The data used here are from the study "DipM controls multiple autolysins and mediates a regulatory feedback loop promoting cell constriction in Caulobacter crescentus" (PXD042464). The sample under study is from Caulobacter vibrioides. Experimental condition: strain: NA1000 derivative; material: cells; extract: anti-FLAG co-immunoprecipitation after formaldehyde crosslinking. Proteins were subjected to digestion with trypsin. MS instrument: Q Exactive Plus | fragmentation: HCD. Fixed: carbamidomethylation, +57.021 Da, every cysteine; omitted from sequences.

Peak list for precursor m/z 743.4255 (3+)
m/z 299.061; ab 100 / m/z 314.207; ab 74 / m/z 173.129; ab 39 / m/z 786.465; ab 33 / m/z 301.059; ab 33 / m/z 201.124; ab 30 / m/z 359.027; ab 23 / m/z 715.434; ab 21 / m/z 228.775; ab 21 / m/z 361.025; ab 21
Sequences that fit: {"TVIVPADFAGLTGTVAGVGELIK": "60%"}
Assigned peaks:
m/z 299.061; ab 100; id none / m/z 314.207; ab 74; id b3 / m/z 173.129; ab 39; id a2 / m/z 786.465; ab 33; id y8 / m/z 301.059; ab 33; id none / m/z 201.124; ab 30; id b2 / m/z 359.027; ab 23; id none / m/z 715.434; ab 21; id y7 / m/z 228.775; ab 21; id none / m/z 361.025; ab 21; id none